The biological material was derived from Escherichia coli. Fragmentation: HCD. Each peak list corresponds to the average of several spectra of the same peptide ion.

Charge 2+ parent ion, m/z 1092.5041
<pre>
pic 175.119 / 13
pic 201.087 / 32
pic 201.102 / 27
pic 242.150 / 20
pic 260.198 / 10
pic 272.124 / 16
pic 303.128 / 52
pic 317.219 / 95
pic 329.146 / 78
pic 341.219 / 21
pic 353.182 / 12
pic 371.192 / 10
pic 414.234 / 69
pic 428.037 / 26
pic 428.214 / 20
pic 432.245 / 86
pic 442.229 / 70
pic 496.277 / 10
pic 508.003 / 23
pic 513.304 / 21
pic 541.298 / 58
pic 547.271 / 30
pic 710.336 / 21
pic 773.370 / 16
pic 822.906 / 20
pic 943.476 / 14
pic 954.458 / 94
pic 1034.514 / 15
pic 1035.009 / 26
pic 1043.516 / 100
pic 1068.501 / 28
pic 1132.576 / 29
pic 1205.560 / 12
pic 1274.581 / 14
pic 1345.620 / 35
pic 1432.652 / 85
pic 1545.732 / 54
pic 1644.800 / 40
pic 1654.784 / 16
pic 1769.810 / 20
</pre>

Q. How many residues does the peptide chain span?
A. 20 residues long.

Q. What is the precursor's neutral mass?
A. 2182.994 Da, where the mass equals 2 times (m/z − 1.00728).

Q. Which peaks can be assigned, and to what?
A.
- y(2), 260.198
- y(3), 317.219
- y(4), 432.245
- y(5), 547.271
- y(6), 710.336
- y(8), 954.458
- y(9), 1068.501
- y(10), 1205.560
- b(2), 201.087
- b(3), 272.124
- b(4), 329.146
- b(5), 442.229
- b(6), 541.298
- y(4)-H2O, 414.234
- y(11)-H3PO4, 1274.581
- y(12)-H3PO4, 1345.620
- y(13)-H3PO4, 1432.652
- y(14)-H3PO4, 1545.732
- y(14)-H3PO4++, 773.370
- y(15)-H3PO4, 1644.800
- y(15)-H3PO4++, 822.906
- y(18)-H3PO4++, 943.476
- b(12)-H3PO4, 1132.576
- b(16)-H3PO4, 1654.784
- b(17)-H3PO4, 1769.810
- a(6), 513.304
- prec-H3PO4++, 1043.516
- int AGI, 242.150
- int AGIV, 341.219
- int EAGI, 371.192

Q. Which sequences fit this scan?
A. AEAGIVISAS[+79.9663]HNPFYDN[+0.9840]GIK
Assignment confidence: probable, 90%
Not ruled out: AEAGIVIS[+79.9663]ASHNPFYDN[+0.9840]GIK (unlikely, 5%)
Localization is not certain.

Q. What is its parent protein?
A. Phosphoglucosamine mutase (glmM, P31120), residues 93 to 112.